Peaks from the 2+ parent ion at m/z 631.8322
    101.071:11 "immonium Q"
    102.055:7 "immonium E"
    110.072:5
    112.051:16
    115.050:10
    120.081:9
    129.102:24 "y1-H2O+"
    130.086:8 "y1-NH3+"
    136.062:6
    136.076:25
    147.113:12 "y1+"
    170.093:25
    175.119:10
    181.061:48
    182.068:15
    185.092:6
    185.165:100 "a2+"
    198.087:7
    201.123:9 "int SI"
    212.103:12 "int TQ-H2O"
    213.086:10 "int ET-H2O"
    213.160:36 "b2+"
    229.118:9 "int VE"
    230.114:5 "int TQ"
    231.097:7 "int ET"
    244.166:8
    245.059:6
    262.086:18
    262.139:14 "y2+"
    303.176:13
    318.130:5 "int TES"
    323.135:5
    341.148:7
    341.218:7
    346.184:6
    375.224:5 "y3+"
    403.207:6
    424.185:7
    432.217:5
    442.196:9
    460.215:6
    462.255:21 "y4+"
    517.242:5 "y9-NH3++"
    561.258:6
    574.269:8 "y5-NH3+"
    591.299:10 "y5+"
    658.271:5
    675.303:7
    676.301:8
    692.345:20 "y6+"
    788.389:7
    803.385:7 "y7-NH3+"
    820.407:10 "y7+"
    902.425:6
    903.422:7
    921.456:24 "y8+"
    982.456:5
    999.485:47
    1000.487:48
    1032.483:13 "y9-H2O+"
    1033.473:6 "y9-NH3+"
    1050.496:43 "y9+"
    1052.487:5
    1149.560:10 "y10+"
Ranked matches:
1. IVETQTESIDK (prob. 99%)
PTMs: none
Elemental formula: C53H91N13O22
Precursor mass error: +7.7 ppm
Intensity explained: 51%
Bonds covered: 10 of 10
Protein: Amino acid transporter (Eaat1, A0A6H2EJK0)
Neutral mass: 1261.650 Da

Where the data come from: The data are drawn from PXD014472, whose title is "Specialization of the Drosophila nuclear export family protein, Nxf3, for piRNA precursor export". Sample organism: Drosophila melanogaster. Conditions of this sample: strain: w1118; material: ovary; genotype: wild type (control); time: 3-5 days old; treatment: Nxf3 immunoprecipitation; extract: anti-Nxf3 immunoprecipitate, on-bead trypsin digest. Digest: trypsin. Instrument: Q Exactive HF, HCD.